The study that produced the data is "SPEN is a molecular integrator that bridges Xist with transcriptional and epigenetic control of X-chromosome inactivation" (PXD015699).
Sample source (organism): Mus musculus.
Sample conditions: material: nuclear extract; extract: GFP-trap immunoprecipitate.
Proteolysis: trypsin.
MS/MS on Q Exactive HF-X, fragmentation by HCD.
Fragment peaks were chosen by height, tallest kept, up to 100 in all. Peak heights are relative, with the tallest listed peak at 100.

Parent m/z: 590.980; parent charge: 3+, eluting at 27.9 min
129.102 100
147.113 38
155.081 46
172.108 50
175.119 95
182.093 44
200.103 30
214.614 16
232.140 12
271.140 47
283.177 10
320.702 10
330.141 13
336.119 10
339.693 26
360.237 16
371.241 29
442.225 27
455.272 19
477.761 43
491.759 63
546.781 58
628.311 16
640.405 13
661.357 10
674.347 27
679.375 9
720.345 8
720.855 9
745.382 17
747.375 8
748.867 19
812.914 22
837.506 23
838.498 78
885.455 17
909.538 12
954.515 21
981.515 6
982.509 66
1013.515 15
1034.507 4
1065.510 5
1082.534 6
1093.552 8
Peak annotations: 129.102 (y1-18), 546.781 (b9^2), 147.113 (y1), 339.693 (b5^2), 812.914 (b14^2), 748.867 (b13^2), 628.311 (b10^2), 661.357 (b5-17), 679.375 (y6), 1093.552 (y10)
Sequences that fit:
1) RHRLDLGEDYPSGKK, probability 0.90
Modified residues: none
Elemental formula: C76H123N25O24
Explained intensity: 25%
Bond coverage: 5 of 14
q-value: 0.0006
Protein match: ATP-dependent RNA helicase DHX15 (Dhx15, O35286)
Position in protein: 4-18
Observed mass: 1769.918 Da
Stretches of unproven order: R1-D5, L6-D9, P11-G13